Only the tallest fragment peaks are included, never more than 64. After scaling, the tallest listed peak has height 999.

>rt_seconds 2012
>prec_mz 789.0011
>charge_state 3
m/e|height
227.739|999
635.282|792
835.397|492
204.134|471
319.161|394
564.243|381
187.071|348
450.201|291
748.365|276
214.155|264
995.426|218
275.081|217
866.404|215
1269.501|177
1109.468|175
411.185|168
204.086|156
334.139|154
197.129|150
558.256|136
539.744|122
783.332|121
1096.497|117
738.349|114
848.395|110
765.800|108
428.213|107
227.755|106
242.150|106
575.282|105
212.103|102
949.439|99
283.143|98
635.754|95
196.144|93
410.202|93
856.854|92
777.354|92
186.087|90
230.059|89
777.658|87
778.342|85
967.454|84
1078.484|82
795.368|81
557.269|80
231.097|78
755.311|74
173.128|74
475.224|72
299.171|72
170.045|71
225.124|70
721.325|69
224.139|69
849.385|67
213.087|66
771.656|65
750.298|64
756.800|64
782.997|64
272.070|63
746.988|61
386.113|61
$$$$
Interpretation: QIGEFYGATEC[+57.0215]NC[+57.0215]SIANMDGK, 99%
PTMs: carbamidomethylation on C11 and carbamidomethylation on C13; Elemental formula: C97H149N27O36S3; Error: -0.3 ppm; Intensity explained: 71%; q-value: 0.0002; Observed mass: 2363.981 Da; Order not fixed by the main ion series: Q1-I2, G20-K21
Matched peaks:
204.13	y2
319.16	y3
450.20	y4
564.24	y5
635.28	y6
748.37	y7
835.40	y8
995.43	y9
1109.47	y10
1269.50	y11
750.30	y13 2+
242.15	b2
299.17	b3
428.21	b4
575.28	b5
738.35	b6
795.37	b7
866.40	b8
967.45	b9
1096.50	b10
224.14	b2-H2O
225.12	b2-NH3
410.20	b4-H2O
411.19	b4-NH3
557.27	b5-H2O
558.26	b5-NH3
721.33	b6-NH3
777.35	b7-H2O
778.34	b7-NH3
848.40	b8-H2O
949.44	b9-H2O
1078.48	b10-H2O
214.16	a2
783.00	precursor-H2O 3+
783.33	precursor-NH3 3+
186.09	int(AN)
187.07	int(GE)
213.09	int(TE-H2O)
231.10	int(TE)
275.08	int(C[+57.0215]N)
334.14	int(GEF)

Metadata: Cleaved with trypsin. Precursors were fragmented using HCD.